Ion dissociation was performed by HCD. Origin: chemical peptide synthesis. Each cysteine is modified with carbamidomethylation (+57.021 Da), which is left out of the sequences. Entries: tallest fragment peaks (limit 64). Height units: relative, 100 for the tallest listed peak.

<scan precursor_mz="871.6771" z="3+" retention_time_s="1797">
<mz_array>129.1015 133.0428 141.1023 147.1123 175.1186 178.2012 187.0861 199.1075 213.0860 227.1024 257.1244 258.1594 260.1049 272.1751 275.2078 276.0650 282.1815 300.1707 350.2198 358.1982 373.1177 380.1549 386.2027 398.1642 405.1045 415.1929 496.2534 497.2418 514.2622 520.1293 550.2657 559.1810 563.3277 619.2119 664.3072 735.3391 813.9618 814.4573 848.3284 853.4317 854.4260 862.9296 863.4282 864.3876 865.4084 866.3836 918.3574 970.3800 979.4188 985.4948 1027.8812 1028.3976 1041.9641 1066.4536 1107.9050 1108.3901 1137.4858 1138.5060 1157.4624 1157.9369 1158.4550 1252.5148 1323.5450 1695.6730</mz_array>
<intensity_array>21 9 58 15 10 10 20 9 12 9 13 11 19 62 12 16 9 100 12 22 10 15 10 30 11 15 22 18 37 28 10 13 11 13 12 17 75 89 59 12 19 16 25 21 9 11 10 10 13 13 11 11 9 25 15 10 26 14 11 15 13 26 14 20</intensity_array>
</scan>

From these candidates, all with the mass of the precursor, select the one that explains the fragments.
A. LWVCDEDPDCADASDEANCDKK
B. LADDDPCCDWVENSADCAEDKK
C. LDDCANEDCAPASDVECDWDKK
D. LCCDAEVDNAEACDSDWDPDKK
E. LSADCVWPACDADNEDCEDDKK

A, LWVCDEDPDCADASDEANCDKK. The counts of b and y ions that match are 18 for A, 3 for B, 2 for C, 3 for D and 2 for E.

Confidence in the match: secure
Peak labels:
300.1707  b2
272.1751  a2
848.3284  y15^2
1137.4858  y10
1252.5148  y11
1066.4536  y9
129.1015  y1-H2O
864.3876  y7
1695.6730  y15
735.3391  y6
147.1123  y1
1107.9050  y19^2
1323.5450  y12
559.1810  PDCAD internal
979.4188  y8
275.2078  y2
664.3072  y5
405.1045  CDE internal
1027.8812  y18^2
550.2657  y4
373.1177  PDC internal
970.3800  y17^2
918.3574  b7
133.0428  immonium C(cam)